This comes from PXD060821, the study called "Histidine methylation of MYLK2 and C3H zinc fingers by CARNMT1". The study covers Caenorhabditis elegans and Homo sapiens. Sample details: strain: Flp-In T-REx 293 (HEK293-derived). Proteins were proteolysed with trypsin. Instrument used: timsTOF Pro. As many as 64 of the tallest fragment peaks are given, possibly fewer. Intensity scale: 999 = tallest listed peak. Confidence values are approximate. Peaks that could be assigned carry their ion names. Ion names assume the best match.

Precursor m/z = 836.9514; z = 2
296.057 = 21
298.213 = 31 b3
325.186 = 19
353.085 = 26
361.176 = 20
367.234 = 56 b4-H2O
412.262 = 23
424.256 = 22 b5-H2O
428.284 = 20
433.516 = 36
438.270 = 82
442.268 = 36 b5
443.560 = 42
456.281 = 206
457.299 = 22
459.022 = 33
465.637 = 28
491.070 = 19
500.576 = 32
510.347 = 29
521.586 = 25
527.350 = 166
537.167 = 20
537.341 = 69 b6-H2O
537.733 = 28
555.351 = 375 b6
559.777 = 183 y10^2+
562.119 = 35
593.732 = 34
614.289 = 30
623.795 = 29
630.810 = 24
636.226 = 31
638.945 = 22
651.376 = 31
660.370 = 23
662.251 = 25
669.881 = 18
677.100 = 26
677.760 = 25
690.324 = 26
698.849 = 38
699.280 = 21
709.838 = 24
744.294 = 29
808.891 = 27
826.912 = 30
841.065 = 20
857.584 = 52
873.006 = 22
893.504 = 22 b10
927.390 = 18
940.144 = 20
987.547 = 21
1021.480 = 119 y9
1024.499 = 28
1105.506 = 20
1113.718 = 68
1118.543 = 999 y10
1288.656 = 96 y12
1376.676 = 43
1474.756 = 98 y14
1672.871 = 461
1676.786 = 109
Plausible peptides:
* VVVSGLPPSGSW(kyn)QDLK (unlikely)
Measured neutral mass: 1671.888 Da